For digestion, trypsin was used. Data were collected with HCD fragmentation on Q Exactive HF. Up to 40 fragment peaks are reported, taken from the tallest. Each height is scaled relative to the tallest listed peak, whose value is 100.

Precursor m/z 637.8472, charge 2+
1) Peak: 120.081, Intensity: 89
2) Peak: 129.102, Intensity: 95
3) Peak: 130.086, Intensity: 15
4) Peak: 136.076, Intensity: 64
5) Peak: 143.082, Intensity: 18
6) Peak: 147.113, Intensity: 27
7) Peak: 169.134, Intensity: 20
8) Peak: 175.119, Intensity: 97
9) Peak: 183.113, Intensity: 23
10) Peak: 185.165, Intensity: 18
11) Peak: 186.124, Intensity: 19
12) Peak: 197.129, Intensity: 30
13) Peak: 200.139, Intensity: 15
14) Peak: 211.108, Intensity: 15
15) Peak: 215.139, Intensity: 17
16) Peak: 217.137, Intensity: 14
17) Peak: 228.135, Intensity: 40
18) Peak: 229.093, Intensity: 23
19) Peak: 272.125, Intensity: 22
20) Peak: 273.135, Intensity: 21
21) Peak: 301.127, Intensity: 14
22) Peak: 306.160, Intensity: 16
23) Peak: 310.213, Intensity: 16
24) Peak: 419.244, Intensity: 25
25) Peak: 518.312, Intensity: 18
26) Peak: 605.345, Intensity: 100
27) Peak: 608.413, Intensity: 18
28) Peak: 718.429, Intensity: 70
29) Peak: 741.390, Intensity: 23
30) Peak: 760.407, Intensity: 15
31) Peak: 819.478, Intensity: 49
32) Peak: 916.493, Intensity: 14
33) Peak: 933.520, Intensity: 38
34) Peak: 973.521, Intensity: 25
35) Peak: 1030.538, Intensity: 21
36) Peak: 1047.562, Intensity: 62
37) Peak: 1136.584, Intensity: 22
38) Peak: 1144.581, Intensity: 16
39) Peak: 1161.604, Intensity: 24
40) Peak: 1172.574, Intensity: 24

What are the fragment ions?
- y1, 175.12
- y2, 306.16
- y3, 419.24
- y4, 518.31
- y5, 605.35
- y6, 718.43
- y7, 819.48
- y8, 933.52
- y9, 1047.56
- y10, 1161.60
- b2, 228.14
- y8-NH3, 916.49
- y9-NH3, 1030.54
- y10-NH3, 1144.58
- b2-NH3, 211.11
- a2, 200.14
- internal TI-H2O, 197.13
- internal TI, 215.14
- internal NN, 229.09

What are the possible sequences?
INNNTISVLMR
Certainty: 99%
Lower-ranked matches: n/a

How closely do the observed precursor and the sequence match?
Calculation gives m/z 637.8479, hence an error of -1.1 ppm.

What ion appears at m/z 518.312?
m/z 518.312 is assigned as y4, that is, the last 4 residues (VLMR), charge 1+.

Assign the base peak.
m/z 605.345, ion y5, the last 5 residues (SVLMR), charge 1+.